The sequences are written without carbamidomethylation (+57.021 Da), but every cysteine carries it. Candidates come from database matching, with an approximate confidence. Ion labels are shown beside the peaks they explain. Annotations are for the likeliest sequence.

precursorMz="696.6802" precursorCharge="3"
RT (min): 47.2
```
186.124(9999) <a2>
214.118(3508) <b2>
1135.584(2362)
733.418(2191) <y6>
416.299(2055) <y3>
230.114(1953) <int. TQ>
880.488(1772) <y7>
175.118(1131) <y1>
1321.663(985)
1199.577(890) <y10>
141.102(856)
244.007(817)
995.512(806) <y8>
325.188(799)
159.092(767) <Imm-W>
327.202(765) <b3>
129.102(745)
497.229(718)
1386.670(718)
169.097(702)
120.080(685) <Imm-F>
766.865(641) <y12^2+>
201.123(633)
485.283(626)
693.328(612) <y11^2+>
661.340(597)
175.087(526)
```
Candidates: {"NVLTQFWGM[Oxidation]DFTTDKLR": "99%"}
Formula: C94H142N24O28S
Calculated monoisotopic mass: 2087.0146 Da
Error: +2.0 ppm
Bonds covered: 10 of 16
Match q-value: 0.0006
From protein: Small ribosomal subunit protein eS1y (RPS3AB, Q42262)
Residues: 95-111
Taxon: Arabidopsis thaliana
Precursor neutral mass: 2087.019 Da

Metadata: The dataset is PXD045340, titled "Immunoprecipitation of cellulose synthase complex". Taxonomy: Arabidopsis thaliana. Sample conditions: material: seedlings; genotype: expressing LTi6b-GFP; treatment: control bait LTi6b-GFP; time: 10 days old; extract: GFP-Trap immunoprecipitation, on-bead trypsin digest. Digested with trypsin. The measurements used Q Exactive as the mass spectrometer and HCD for fragmentation.